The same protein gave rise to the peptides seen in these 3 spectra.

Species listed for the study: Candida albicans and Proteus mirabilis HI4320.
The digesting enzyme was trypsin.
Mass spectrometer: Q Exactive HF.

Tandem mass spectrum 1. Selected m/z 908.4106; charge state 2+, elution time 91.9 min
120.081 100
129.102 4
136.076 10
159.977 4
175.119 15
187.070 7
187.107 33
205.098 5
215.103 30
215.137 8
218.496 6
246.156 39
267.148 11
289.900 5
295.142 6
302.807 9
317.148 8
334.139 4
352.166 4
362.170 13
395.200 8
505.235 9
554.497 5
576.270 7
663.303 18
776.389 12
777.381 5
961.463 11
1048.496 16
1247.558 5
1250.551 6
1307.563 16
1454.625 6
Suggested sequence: DVFFGSDSGQLSAGSDAR
ID confidence: secure, 99%
Peak identities: 120.081 (F immonium), 175.119 (y(1)), 187.070 (internal DA), 187.107 (a(2)), 205.098 (internal FG), 215.103 (b(2)), 246.156 (y(2)), 267.148 (internal FF-CO), 295.142 (internal FF), 352.166 (internal FFG), 362.170 (b(3)), 505.235 (y(5)), 576.270 (y(6)), 663.303 (y(7)), 776.389 (y(8)), 961.463 (y(10)), 1048.496 (y(11)), 1250.551 (y(13)), 1307.563 (y(14)), 1454.625 (y(15))

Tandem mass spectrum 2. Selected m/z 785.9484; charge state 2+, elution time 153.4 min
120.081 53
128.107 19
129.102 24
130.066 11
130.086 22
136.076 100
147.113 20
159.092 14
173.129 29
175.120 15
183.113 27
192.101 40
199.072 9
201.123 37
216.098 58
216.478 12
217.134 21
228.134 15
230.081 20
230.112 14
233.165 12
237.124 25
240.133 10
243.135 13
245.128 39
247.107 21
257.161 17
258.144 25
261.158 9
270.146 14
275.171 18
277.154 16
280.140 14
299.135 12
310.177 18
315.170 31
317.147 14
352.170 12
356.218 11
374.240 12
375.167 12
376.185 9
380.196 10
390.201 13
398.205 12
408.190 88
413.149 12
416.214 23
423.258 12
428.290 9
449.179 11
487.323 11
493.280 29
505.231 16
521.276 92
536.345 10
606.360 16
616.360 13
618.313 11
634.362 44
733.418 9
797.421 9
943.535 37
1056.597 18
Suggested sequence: VTSQVIPFYLIYK
ID confidence: secure, 99%
Peak identities: 120.081 (F immonium), 129.102 (y(1)-H2O), 130.086 (y(1)-NH3), 136.076 (Y immonium), 147.113 (y(1)), 173.129 (a(2)), 183.113 (b(2)-H2O), 201.123 (b(2)), 270.146 (b(3)-H2O), 299.135 (internal TSQ-H2O), 310.177 (y(2)), 317.147 (internal TSQ), 398.205 (b(4)-H2O), 408.190 (internal PFY), 416.214 (b(4)), 423.258 (y(3)), 521.276 (internal IPFY), 536.345 (y(4)), 634.362 (internal PFYLI), 797.421 (internal PFYLIY), 943.535 (y(7))

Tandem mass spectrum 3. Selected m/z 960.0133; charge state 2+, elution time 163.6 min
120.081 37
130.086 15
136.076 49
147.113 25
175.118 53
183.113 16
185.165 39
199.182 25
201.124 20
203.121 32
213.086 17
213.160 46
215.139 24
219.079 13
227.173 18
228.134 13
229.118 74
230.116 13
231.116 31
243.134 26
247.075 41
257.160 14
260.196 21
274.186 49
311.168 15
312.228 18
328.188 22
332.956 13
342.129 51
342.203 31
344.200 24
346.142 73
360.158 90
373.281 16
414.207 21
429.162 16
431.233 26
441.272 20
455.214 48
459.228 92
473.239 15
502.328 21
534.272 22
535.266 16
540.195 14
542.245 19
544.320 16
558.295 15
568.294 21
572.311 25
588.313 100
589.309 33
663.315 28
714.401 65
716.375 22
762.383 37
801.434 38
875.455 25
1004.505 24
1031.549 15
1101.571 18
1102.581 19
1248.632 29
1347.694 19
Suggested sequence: LDMVLVFATQSPDELIK
ID confidence: secure, 99%
Peak identities: 120.081 (F immonium), 130.086 (y(1)-NH3), 147.113 (y(1)), 201.124 (a(2)), 229.118 (b(2)), 260.196 (y(2)), 312.228 (internal VLV), 342.129 (internal PDE), 344.200 (internal MVL), 346.142 (internal DMV), 360.158 (b(3)), 373.281 (y(3)), 429.162 (internal SPDE), 431.233 (a(4)), 455.214 (internal PDEL), 459.228 (b(4)), 502.328 (y(4)), 568.294 (internal PDELI), 572.311 (b(5)), 714.401 (y(6)), 801.434 (y(7)), 1101.571 (y(10)), 1102.581 (y(10) isotope), 1248.632 (y(11)), 1347.694 (y(12))

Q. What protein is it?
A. Conjugal transfer protein (pilX4, B1VJ47, Proteus mirabilis).

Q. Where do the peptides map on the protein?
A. DVFFGSDSGQLSAGSDAR (321-338), VTSQVIPFYLIYK (736-748), LDMVLVFATQSPDELIK (788-804).

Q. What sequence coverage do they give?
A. 5%, that is 48 of 924 residues.